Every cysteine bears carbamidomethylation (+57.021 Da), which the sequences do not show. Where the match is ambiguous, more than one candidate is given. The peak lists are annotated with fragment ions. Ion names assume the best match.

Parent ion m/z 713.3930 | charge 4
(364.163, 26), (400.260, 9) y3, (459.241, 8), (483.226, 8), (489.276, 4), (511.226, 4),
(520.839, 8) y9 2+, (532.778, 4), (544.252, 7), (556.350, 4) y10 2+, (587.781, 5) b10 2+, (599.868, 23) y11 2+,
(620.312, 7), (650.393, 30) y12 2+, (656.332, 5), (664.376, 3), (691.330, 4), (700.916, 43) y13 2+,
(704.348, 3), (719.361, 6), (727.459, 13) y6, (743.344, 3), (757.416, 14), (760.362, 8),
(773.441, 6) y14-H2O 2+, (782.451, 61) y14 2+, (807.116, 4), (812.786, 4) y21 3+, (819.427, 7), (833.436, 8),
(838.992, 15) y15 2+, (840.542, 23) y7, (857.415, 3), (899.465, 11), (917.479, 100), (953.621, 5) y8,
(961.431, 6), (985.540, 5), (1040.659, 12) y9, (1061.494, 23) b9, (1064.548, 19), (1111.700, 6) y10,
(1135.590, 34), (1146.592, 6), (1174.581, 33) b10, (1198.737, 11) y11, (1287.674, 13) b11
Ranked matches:
1) SDLVNGKW[+31.9898]ELIYTTSASILQAKKPR (confidence 80%)
Observed mass: 2849.543 Da

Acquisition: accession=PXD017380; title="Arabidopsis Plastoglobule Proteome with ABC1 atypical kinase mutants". The material is from Arabidopsis thaliana. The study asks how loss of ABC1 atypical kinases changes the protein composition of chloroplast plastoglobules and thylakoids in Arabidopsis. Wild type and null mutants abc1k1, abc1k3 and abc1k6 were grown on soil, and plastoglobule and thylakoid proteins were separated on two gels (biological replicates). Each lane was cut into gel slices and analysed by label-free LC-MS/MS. Sample details: strain: Col-0; time: 2.5 weeks growth; medium: soil, 16 hour photoperiod. Proteolysis: trypsin. Spectrometer: Q Exactive.